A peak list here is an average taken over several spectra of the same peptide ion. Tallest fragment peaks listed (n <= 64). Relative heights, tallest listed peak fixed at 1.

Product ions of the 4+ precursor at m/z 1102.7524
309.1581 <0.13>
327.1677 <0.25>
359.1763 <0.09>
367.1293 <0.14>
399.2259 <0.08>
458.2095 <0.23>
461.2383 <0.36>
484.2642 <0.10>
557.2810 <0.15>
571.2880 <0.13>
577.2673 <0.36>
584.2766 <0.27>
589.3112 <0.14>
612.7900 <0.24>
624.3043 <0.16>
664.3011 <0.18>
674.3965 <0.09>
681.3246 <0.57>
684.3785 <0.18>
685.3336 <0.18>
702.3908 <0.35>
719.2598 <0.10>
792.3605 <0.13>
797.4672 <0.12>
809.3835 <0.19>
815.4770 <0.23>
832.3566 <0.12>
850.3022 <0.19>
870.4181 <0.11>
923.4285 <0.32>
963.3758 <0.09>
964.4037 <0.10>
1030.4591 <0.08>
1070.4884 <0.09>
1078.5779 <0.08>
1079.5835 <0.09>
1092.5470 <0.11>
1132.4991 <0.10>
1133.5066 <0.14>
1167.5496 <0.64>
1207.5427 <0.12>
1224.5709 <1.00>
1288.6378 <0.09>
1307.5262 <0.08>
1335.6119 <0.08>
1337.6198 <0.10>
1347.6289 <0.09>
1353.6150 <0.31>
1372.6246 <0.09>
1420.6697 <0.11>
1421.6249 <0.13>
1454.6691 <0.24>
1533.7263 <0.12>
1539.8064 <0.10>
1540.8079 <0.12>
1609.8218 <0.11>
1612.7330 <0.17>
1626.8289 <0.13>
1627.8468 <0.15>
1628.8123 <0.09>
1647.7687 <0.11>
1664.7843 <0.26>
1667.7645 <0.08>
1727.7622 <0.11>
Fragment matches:
| m/z | ion |
|---|---|
| 461.2383 | y5 |
| 624.3043 | y6 |
| 681.3246 | y7 |
| 809.3835 | y8 |
| 923.4285 | y9 |
| 1070.4884 | y10 |
| 1167.5496 | y11 |
| 584.2766 | y11²⁺ |
| 1224.5709 | y12 |
| 612.7900 | y12²⁺ |
| 1353.6150 | y13 |
| 1454.6691 | y14 |
| 1612.7330 | y16 |
| 1727.7622 | y17 |
| 1030.4591 | y21²⁺ |
| 1372.6246 | y27²⁺ |
| 702.3908 | b7 |
| 815.4770 | b8 |
| 1533.7263 | b14 |
| 1664.7843 | b15 |
| 664.3011 | y7-NH3 |
| 792.3605 | y8-NH3 |
| 1207.5427 | y12-NH3 |
| 1335.6119 | y13-H2O |
| 684.3785 | b7-H2O |
| 797.4672 | b8-H2O |
| 674.3965 | a7 |
| 309.1581 | PTQ-H2O internal |
| 327.1677 | PTQ internal |
| 359.1763 | QMV internal |
| 458.2095 | MPTQ internal |
| 557.2810 | PTQMV internal |
| 685.3336 | PTQMVQ internal |
Match: ISSLMGLISQEEMNMPTQMVQGGAFDGTTEGPFNQGYGEGAK
Confidence in the match: 90%
PTMs: none; Backbone bonds with an ion: 17 of 41

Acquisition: Sample: Mus musculus. MS2 fragmentation method: HCD.